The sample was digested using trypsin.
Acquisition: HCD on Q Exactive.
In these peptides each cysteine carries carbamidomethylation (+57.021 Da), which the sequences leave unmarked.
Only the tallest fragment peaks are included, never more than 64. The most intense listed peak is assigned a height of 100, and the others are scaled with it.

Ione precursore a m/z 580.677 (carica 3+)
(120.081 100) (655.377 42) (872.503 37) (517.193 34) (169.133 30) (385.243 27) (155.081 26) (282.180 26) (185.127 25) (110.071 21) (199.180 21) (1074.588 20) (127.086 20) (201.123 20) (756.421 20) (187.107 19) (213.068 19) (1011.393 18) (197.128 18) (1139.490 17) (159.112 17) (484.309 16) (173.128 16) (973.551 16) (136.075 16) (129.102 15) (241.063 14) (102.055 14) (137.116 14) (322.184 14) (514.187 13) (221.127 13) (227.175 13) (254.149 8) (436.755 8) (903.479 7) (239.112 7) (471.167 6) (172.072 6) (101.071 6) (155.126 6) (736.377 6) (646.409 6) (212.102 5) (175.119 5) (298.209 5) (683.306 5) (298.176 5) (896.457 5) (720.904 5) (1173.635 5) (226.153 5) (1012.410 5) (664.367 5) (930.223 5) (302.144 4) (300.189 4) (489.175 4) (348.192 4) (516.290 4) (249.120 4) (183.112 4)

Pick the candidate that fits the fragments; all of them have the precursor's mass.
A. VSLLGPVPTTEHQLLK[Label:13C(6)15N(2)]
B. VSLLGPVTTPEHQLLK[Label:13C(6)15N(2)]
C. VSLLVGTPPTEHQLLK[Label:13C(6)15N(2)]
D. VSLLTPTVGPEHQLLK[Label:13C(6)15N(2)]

Best fit: B
Matched b and y ions by option: 7 for A, 10 for B, 7 for C and 8 for D.

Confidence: almost certain, 99%
Peaks accounted for: 101.071 Imm-Q, 102.055 Imm-E, 110.071 Imm-H, 137.116 y1-H2O, 155.126 y1, 159.112 a2, 187.107 b2, 254.149 internal GPV, 282.180 b3-H2O, 298.176 internal PVT, 300.189 b3, 436.755 y7++, 646.409 y5, 655.377 y12-H2O++, 664.367 y12++, 720.904 y13++, 872.503 y7, 973.551 y8, 1074.588 y9